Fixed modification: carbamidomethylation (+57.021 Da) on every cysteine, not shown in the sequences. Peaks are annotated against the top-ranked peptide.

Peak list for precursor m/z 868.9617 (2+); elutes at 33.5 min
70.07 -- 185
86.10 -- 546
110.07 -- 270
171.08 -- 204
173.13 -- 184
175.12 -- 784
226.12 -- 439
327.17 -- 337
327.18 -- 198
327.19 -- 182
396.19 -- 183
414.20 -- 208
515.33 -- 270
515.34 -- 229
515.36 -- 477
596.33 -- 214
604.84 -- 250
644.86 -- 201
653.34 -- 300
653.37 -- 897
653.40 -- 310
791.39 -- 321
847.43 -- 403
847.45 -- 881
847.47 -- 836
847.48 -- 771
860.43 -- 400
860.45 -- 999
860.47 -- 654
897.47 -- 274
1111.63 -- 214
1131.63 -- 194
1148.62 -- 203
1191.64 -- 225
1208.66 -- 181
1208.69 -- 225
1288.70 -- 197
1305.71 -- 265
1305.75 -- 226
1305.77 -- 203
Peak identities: [(175.12, "y1"), (515.34, "y4"), (1111.63, "y10"), (1208.66, "y11"), (604.84, "y11 2+"), (1305.71, "y12"), (653.37, "y12 2+"), (1191.64, "y11-NH3"), (596.33, "y11-NH3 2+"), (1288.70, "y12-NH3"), (644.86, "y12-NH3 2+"), (226.12, "b2-H2O"), (327.17, "b3-H2O"), (414.20, "b4-H2O"), (860.45, "p-NH3 2+"), (70.07, "immonium P"), (86.10, "immonium L/I")]
ID: [Carbamyl]-SITSPPPAEALDALRR [uncertain, 40%]

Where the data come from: organism=Streptomyces globisporus. Recorded for this sample: material: mycelium; setting: rhizosphere isolate of wild medicinal plants; medium: ISP-4 broth; time: 3 days growth; extract: intracellular proteins, tryptic digest. Proteolysis: trypsin. For these measurements the instrument was TripleTOF 5600.